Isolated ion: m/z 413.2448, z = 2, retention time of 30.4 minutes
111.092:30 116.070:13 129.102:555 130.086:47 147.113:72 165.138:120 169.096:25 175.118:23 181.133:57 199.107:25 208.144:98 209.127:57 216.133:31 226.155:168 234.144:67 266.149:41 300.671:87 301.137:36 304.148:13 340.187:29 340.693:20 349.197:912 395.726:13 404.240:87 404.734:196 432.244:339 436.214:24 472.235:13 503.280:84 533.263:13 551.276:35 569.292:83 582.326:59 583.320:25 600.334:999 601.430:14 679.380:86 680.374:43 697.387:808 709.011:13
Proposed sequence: KPPAPTSK
Confidence: 99%
Mods: none; Monoisotopic mass: 824.4756 Da; Explained intensity: 89%; Protein: E3 ubiquitin-protein ligase UBR4 (UBR4, Q5T4S7); Species: Homo sapiens; Precursor neutral mass: 824.475 Da
Assigned peaks:
111.092 30 ?
116.070 13 ?
129.102 555 y1-H2O
130.086 47 y1-NH3
147.113 72 y1
165.138 120 ?
169.096 25 int(PA)
175.118 23 ?
181.133 57 ?
199.107 25 int(PT)
208.144 98 b2-H2O
209.127 57 b2-NH3
216.133 31 y2-H2O
226.155 168 b2
234.144 67 y2
266.149 41 int(PPA)
300.671 87 y6²⁺
301.137 36 ?
304.148 13 ?
340.187 29 ?
340.693 20 ?
349.197 912 y7²⁺
395.726 13 ?
404.240 87 p-H2O²⁺
404.734 196 p-NH3²⁺
432.244 339 y4
436.214 24 ?
472.235 13 ?
503.280 84 y5
533.263 13 ?
551.276 35 ?
569.292 83 ?
582.326 59 y6-H2O
583.320 25 ?
600.334 999 y6
601.430 14 ?
679.380 86 b7
680.374 43 ?
697.387 808 y7
709.011 13 ?

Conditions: The biological source of the sample is Homo sapiens. How were the ions fragmented? By HCD.